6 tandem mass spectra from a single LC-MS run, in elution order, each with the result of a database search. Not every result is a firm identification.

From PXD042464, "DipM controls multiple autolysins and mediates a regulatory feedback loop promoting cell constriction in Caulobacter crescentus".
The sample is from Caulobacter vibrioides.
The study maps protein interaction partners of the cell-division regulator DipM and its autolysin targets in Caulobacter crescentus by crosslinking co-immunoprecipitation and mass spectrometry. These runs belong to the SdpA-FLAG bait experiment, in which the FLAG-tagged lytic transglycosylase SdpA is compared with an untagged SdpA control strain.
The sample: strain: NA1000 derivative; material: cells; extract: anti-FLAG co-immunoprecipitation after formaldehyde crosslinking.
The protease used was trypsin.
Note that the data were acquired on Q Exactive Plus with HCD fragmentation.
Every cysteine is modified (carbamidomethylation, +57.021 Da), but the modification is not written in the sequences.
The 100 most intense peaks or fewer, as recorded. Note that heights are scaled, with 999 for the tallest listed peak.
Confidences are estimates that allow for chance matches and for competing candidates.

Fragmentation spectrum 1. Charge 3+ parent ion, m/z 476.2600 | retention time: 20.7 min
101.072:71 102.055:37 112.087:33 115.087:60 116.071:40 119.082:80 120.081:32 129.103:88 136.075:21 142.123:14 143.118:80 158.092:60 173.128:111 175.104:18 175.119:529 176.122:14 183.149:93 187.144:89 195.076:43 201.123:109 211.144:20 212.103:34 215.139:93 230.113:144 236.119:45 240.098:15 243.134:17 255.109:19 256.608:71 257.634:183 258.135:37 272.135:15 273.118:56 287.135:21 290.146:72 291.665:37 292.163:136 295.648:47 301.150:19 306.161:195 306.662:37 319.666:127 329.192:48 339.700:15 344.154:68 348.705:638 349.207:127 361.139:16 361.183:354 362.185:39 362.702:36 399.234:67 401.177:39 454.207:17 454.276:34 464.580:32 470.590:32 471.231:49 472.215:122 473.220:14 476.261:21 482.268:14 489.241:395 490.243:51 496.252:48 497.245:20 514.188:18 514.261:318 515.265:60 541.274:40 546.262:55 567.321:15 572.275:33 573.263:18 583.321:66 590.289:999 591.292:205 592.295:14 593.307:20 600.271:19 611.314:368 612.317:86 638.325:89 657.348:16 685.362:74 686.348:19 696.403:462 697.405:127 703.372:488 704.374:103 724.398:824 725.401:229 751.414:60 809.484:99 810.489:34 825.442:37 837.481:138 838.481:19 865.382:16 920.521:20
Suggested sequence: not identified
Precursor neutral mass: 1425.758 Da

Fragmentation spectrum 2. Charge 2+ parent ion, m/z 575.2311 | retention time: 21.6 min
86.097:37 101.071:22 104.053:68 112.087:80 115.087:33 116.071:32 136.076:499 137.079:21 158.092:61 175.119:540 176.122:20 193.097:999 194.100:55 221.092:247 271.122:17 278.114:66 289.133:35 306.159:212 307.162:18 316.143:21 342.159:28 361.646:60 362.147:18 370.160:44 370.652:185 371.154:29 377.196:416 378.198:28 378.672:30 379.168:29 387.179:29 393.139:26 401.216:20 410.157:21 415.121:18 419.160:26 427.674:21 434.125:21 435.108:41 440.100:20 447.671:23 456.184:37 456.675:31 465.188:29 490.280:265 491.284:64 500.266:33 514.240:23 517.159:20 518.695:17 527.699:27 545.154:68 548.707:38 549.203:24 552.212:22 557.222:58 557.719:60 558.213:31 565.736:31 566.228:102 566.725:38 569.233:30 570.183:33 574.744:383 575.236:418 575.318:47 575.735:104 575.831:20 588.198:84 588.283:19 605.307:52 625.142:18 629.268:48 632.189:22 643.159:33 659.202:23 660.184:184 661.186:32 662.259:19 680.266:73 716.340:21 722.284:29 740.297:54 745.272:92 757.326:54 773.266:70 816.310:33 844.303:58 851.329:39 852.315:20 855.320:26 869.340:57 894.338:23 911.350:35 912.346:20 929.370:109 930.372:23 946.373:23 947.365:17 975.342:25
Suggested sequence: none found
Precursor neutral mass: 1148.448 Da

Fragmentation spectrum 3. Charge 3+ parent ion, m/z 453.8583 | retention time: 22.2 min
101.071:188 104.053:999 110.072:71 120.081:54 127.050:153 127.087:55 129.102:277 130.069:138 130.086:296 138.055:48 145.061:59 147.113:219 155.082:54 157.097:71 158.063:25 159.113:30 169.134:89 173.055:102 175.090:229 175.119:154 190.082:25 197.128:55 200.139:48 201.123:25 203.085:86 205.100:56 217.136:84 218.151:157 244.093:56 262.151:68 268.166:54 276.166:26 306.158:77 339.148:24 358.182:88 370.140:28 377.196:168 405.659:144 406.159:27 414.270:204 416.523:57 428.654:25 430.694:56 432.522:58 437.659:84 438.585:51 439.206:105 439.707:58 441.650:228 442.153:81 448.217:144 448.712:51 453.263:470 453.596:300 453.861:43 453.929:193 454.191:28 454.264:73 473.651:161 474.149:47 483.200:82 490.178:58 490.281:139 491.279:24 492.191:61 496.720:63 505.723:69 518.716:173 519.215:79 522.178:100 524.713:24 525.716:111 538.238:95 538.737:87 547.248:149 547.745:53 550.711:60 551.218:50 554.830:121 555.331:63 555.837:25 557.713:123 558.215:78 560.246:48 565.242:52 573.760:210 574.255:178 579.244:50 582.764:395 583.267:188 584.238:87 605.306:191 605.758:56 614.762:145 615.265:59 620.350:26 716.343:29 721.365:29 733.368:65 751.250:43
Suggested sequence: MAM(ox)DSLQDPVAK, carrying a calcium ion in place of two protons (+37.947 Da) at an undetermined site (confidence 90%)
Precursor neutral mass: 1358.553 Da
Fragment assignments: 101.071: immonium Q, 104.053: immonium M, 129.102: y1-H2O, 130.086: y1-NH3, 147.113: y1, 159.113: y3^2, 175.090: a2, 200.139: y2-H2O, 201.123: y2-NH3, 203.085: b2, 218.151: y2, 268.166: int(PVA), 339.148: y6-H2O^2, 414.270: y4, 432.522: precursor-CH4SO^3, 439.206: y8-H2O^2, 439.707: y8-H2O^2 isotope, 448.217: y8^2, 453.861: precursor^3, 454.191: precursor^3 isotope, 496.720: y9-H2O^2, 505.723: y9^2, 547.248: y10-CH4SO^2, 547.745: y10-CH4SO^2 isotope, 579.244: y10^2, 582.764: y11-CH4SO^2, 583.267: y11-CH4SO^2 isotope, 605.758: y11-H2O^2, 614.762: y11^2, 615.265: y11^2 isotope

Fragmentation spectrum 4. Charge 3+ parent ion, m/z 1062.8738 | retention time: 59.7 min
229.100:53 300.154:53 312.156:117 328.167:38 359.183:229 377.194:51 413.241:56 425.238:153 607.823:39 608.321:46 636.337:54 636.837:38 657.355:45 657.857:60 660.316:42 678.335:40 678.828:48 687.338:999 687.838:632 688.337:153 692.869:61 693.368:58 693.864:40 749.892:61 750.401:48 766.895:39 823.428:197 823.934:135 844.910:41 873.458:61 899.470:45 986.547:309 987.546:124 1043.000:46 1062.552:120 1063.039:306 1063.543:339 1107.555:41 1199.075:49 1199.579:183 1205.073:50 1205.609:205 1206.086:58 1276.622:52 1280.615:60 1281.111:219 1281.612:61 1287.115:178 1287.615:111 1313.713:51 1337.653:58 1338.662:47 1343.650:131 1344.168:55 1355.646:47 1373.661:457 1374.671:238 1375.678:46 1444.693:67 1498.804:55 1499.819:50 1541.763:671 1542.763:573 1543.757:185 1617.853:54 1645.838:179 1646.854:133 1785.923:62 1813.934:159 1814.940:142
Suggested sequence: RKGMDTLALPMVANFPAPPTEEASTAIW(ox)R (confidence 35%); alternatively something else (confidence 65%)
Precursor neutral mass: 3185.600 Da
Fragment assignments: 229.100: int(PM), 328.167: int(PMV), 359.183: y2-H2O, 377.194: y2, 607.823: b11^2, 608.321: b11^2 isotope, 657.355: b12^2, 657.857: b12^2 isotope, 660.316: int(PMVANF), 678.335: y12-H2O^2, 678.828: y12-NH3^2, 687.338: y12^2, 687.838: y12^2 isotope, 688.337: y12^2 2nd isotope, 692.869: b13^2, 693.368: b13^2 isotope, 693.864: b13^2 2nd isotope, 749.892: b14^2, 823.428: b15^2, 823.934: b15^2 isotope, 844.910: y15^2, 873.458: b8, 986.547: b9, 987.546: b9 isotope, 1276.622: y11, 1313.713: b12, 1355.646: y12-H2O, 1373.661: y12, 1374.671: y12 isotope, 1375.678: y12 2nd isotope, 1444.693: y13, 1498.804: b14, 1499.819: b14 isotope, 1541.763: y14, 1542.763: y14 isotope, 1543.757: y14 2nd isotope, 1617.853: a15, 1645.838: b15, 1646.854: b15 isotope, 1813.934: b17, 1814.940: b17 isotope

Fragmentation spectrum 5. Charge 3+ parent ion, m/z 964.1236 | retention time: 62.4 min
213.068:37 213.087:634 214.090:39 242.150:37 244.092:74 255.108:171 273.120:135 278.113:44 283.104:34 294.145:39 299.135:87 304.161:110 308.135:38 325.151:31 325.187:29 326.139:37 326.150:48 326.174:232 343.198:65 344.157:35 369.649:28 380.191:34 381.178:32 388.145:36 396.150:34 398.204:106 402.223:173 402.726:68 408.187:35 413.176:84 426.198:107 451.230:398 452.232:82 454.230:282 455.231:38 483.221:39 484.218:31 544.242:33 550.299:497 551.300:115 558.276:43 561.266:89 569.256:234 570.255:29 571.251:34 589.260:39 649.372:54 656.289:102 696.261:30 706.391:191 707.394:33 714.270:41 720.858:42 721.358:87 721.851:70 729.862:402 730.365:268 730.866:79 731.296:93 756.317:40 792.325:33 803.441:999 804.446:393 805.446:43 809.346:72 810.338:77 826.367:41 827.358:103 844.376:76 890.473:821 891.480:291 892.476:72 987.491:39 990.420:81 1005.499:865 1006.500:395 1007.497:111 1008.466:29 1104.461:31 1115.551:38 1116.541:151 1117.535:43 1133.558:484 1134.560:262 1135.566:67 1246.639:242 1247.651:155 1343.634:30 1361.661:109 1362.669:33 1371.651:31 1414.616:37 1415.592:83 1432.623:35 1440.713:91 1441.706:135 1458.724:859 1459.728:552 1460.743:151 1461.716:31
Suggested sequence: unidentified
Precursor neutral mass: 2889.349 Da

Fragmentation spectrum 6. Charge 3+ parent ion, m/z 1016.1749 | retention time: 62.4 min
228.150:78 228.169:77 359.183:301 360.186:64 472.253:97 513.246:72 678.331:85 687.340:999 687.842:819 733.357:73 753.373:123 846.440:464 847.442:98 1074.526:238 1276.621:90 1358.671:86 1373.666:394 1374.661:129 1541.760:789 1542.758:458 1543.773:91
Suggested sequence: KGM(ox)DTLALPMVANFPAPPTEEASTAIW(ox)R (confidence 30%); alternatively KGM(ox)DTLALPMVANFPAPP(ox)TEEASTAIWR (confidence 5%); alternatively something else (confidence 65%)
The doubt is over which residue is modified.
Precursor neutral mass: 3045.503 Da
Fragment assignments (top candidate): 359.183: y2-H2O, 360.186: y2-H2O isotope, 472.253: b9^2, 513.246: int(PMVAN), 678.331: y12-H2O^2, 687.340: y12^2, 687.842: y12^2 isotope, 733.357: b7, 753.373: b14^2, 846.440: b8, 847.442: b8 isotope, 1074.526: b10, 1276.621: y11, 1358.671: b13, 1373.666: y12, 1374.661: y12 isotope, 1541.760: y14, 1542.758: y14 isotope, 1543.773: y14 2nd isotope